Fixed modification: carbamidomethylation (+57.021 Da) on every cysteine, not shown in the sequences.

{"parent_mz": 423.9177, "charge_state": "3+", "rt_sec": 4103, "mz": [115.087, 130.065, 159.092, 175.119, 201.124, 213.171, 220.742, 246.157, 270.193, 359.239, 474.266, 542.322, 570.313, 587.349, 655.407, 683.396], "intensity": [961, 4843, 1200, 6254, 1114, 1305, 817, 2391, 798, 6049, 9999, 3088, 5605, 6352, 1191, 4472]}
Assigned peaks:
175.12 y1+ +R
246.16 y2+ +A
359.24 y3+ +I
474.27 y4+ +D
587.35 y5+ +I
270.19 b2+ +LR
570.31 b4+ +NW
683.40 b5+ +L
542.32 a4+
159.09 imm(W)
Call: LRNWLIDIAR, probability 0.99
Monoisotopic mass: 1268.7353 Da
Share of listed intensity explained: 82%
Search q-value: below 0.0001
Measured neutral mass: 1268.731 Da

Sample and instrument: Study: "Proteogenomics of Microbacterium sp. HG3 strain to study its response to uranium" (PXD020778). The sample comes from Microbacterium sp. Sample conditions: strain: HG3. Digest: trypsin. Note that the instrument was Q Exactive HF.